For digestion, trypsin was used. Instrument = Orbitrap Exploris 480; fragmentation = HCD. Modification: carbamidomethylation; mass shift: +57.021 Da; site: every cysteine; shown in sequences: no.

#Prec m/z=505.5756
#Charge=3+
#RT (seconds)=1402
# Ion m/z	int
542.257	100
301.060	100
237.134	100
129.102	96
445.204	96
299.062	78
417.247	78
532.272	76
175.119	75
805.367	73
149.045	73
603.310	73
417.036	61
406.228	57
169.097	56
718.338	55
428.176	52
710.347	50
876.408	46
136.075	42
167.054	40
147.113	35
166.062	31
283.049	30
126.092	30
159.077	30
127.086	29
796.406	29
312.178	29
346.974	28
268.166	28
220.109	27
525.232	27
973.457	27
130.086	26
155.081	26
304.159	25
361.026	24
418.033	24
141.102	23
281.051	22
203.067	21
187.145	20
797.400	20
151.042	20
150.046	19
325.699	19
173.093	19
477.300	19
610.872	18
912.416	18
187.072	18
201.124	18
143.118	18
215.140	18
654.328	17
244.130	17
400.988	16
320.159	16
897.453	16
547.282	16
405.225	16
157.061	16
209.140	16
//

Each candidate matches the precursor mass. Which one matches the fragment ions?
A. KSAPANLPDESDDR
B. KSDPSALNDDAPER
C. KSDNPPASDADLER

Answer: C
Matched ions (b and y): 1 for A, 2 for B and 14 for C.

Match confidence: near certain
Annotated peaks: 175.12: y1, 304.16: y2, 417.25: y3, 532.27: y4, 603.31: y5, 718.34: y6, 805.37: y7, 876.41: y8, 973.46: y9, 445.20: b4, 542.26: b5, 320.16: b6^2, 710.35: b7, 912.42: b9, 428.18: b4-NH3, 525.23: b5-NH3